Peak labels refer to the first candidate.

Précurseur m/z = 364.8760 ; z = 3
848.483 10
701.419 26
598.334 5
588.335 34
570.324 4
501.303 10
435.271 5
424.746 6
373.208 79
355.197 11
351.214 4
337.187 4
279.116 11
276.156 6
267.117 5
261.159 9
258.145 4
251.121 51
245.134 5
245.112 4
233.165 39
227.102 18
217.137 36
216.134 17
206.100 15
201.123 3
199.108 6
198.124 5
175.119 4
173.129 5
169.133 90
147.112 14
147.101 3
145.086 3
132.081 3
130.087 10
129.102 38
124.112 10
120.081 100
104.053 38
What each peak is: 104.05 immonium M | 120.08 immonium F | 129.10 y1-18 | 130.09 y1-17 | 147.11 y1 | 173.13 internal LS-28 | 198.12 internal SK-18 | 199.11 internal PE-28 | 201.12 internal LS | 216.13 internal SK | 217.14 a2 | 227.10 internal PE | 233.17 internal FL-28 | 245.13 b2 | 251.12 internal MF-28 | 258.15 y2-18 | 261.16 internal FL | 276.16 y2 | 279.12 internal MF | 351.21 y6(2+) | 355.20 y3-18 | 373.21 y3 | 424.75 y7(2+) | 501.30 y4 | 570.32 y5-18 | 588.34 y5 | 701.42 y6 | 848.48 y7
Possible sequences: {"LMFLSKPEK": "very high, 99%"}
Molecular formula: C51H85N11O13S
Monoisotopic mass: 1091.6049 Da
Backbone bonds with an ion: 7 of 8
Protein match: Fungal lipase-type domain-containing protein (CHLRE_09g390615v5, A0A2K3DE56)
Residues: 426-434
Measured neutral mass: 1091.606 Da
Order not shown by the fragments: L1-M2

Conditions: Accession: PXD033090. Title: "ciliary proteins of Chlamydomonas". Source species: Chlamydomonas reinhardtii. The sample: strain: 21gr (CC-1690, mt+); genotype: wild type; material: cilia. Enzymatic digestion was performed using trypsin. Spectra were acquired by HCD fragmentation; the instrument was Q Exactive HF.